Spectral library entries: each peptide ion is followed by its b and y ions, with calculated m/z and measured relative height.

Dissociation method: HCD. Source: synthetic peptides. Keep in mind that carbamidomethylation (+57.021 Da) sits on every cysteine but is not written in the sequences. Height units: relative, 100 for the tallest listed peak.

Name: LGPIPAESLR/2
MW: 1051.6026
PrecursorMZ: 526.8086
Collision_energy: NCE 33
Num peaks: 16
171.113 6 b2
175.119 9 y1
268.166 22 b3
288.203 2 y2
336.687 19 y6(2+)
375.235 3 y3
381.250 7 b4
393.229 1 y7(2+)
441.756 3 y8(2+)
470.267 4 y9(2+)
504.278 2 y4
575.315 4 y5
672.367 100 y6
785.452 4 y7
882.504 4 y8
939.526 4 y9

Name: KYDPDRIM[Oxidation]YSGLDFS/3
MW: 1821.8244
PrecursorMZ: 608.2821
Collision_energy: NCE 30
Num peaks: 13
106.050 27 y1
253.118 24 y2
292.166 4 b2
407.193 28 b3
518.250 3 b8(2+)
599.782 6 b9(2+)
619.272 2 b5
643.298 5 b10(2+)
671.808 24 b11(2+)
728.350 18 b12(2+)
785.864 100 b13(2+)
859.398 7 b14(2+)
1035.493 3 b8

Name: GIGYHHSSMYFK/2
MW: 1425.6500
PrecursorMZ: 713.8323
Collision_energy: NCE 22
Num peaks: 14
147.113 45 y1
294.181 41 y2
457.245 20 y3
518.737 51 y8(2+)
528.257 19 b5
567.245 36 b10(2+)
628.779 100 y10(2+)
640.779 50 b11(2+)
665.315 35 b6
762.349 32 y6
899.408 50 y7
1036.467 37 y8
1133.483 32 b10
1280.552 36 b11

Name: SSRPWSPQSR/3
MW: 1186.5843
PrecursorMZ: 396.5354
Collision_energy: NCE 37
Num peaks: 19
166.090 1 b3(2+)
175.071 6 b2
175.119 29 y1
244.135 30 y4(2+)
262.151 28 y2
287.651 1 y5(2+)
307.656 2 b5(2+)
331.172 39 b3
351.172 2 b6(2+)
390.210 47 y3
428.225 7 b4
487.262 100 y4
507.267 2 y8(2+)
550.783 6 y9(2+)
574.294 13 y5
614.305 15 b5
701.337 8 b6
760.374 2 y6
857.426 4 y7

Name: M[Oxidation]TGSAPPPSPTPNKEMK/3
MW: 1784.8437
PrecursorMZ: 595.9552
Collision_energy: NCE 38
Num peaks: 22
147.113 28 y1
249.090 47 b2
278.153 31 y2
306.112 4 b3
373.697 11 y6(2+)
393.144 3 b4
407.196 9 y3
464.181 52 b5
472.747 10 y8(2+)
516.263 7 y9(2+)
535.291 9 y4
561.234 23 b6
564.790 14 y10(2+)
613.316 92 y11(2+)
649.334 15 y5
661.842 29 y12(2+)
746.387 100 y6
847.434 20 y7
944.487 52 y8
1031.519 23 y9
1128.572 51 y10
1225.625 27 y11

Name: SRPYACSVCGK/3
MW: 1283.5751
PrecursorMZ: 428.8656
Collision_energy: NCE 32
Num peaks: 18
147.113 58 y1
204.134 31 y2
232.120 2 y4(2+)
244.140 22 b2
275.636 2 y5(2+)
288.150 22 b5(2+)
341.193 4 b3
355.652 7 y6(2+)
364.165 100 y3
368.166 5 b6(2+)
463.233 25 y4
504.257 81 b4
550.265 61 y5
575.294 59 b5
710.296 18 y6
735.324 4 b6
781.333 4 y7
822.356 4 b7

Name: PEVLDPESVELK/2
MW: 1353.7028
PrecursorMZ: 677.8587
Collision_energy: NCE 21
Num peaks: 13
147.113 17 y1
227.103 82 b2
260.197 18 y2
326.171 80 b3
439.255 42 b4
554.282 100 b5
575.340 6 y5
801.435 100 y7
916.462 69 y8
1029.546 58 y9
1095.520 12 b10
1128.615 55 y10
1257.657 10 y11

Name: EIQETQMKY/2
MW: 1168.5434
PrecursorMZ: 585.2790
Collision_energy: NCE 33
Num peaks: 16
182.081 40 y1
243.134 21 b2
310.176 100 y2
335.665 4 y5(2+)
371.193 14 b3
441.217 58 y3
464.216 6 y7(2+)
500.235 4 b4
520.758 1 y8(2+)
569.275 25 y4
670.323 72 y5
729.341 7 b6
799.365 71 y6
860.382 2 b7
927.424 64 y7
1040.508 2 y8

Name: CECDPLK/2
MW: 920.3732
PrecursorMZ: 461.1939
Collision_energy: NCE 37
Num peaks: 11
147.113 53 y1
260.197 25 y2
290.081 32 b2
316.657 1 y5(2+)
357.250 100 y3
450.111 11 b3
472.277 10 y4
565.138 18 b4
632.307 24 y5
662.191 3 b5
761.350 11 y6

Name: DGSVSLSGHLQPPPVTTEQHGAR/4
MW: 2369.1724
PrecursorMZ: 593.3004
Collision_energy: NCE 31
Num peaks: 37
173.056 29 b2
175.119 15 y1
220.622 4 y4(2+)
246.156 2 y2
260.088 50 b3
284.651 3 y5(2+)
303.178 8 y3
359.156 3 b4
399.696 8 y7(2+)
430.558 19 y12(3+)
440.236 12 y4
446.188 2 b5
450.220 17 y8(2+)
499.754 3 y9(2+)
541.267 4 b11(2+)
548.281 15 y10(2+)
556.625 6 y15(3+)
559.272 3 b6
568.295 14 y5
575.632 9 y16(3+)
596.807 49 y11(2+)
604.643 20 y17(3+)
642.338 24 y18(3+)
645.333 100 y12(2+)
671.348 98 y19(3+)
697.338 12 y6
704.371 15 y20(3+)
709.363 4 y13(2+)
733.382 4 y21(3+)
798.385 16 y7
899.433 26 y8
906.461 4 y17(2+)
998.501 7 y9
1081.527 3 b11
1095.554 17 y10
1192.607 5 y11
1289.660 4 y12

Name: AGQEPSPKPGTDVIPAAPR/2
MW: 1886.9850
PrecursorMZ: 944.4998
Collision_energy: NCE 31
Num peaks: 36
129.066 3 b2
175.119 2 y1
257.124 15 b3
272.172 9 y2
343.209 3 y3
386.167 14 b4
414.246 2 y4
483.220 3 b5
511.299 39 y5
547.304 8 y11(2+)
570.252 9 b6
611.351 3 y12(2+)
624.383 6 y6
659.878 20 y13(2+)
703.394 3 y14(2+)
723.451 20 y7
751.920 57 y15(2+)
795.400 7 b8
816.441 7 y16(2+)
838.478 4 y8
880.471 4 y17(2+)
892.452 1 b9
908.981 4 y18(2+)
939.526 3 y9
996.547 5 y10
1050.521 1 b11
1093.600 100 y11
1165.548 8 b12
1221.695 5 y12
1264.617 4 b13
1318.748 29 y13
1377.701 14 b14
1405.780 8 y14
1502.833 28 y15
1616.828 3 b17
1631.875 1 y16

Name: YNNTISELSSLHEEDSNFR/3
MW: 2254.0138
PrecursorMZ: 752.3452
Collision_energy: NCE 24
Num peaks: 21
175.119 5 y1
278.114 25 b2
392.156 6 b3
493.204 12 b4
517.220 6 y8(2+)
523.262 6 y4
606.288 5 b5
617.278 5 y10(2+)
638.289 3 y5
660.794 9 y11(2+)
693.320 2 b6
717.336 15 y12(2+)
767.332 4 y6
781.858 14 y13(2+)
825.374 100 y14(2+)
881.916 55 y15(2+)
896.374 5 y7
932.440 28 y16(2+)
989.461 44 y17(2+)
1033.433 6 y8
1046.483 10 y18(2+)

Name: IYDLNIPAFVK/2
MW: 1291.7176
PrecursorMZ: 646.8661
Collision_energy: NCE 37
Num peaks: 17
147.113 9 y1
246.181 11 y2
277.155 13 b2
281.173 1 y5(2+)
392.182 31 b3
393.250 16 y3
464.287 5 y4
505.266 1 b4
561.340 100 y5
590.324 1 y10(2+)
619.309 4 b5
674.424 10 y6
732.393 1 b6
788.466 9 y7
901.551 6 y8
1016.578 12 y9
1179.641 3 y10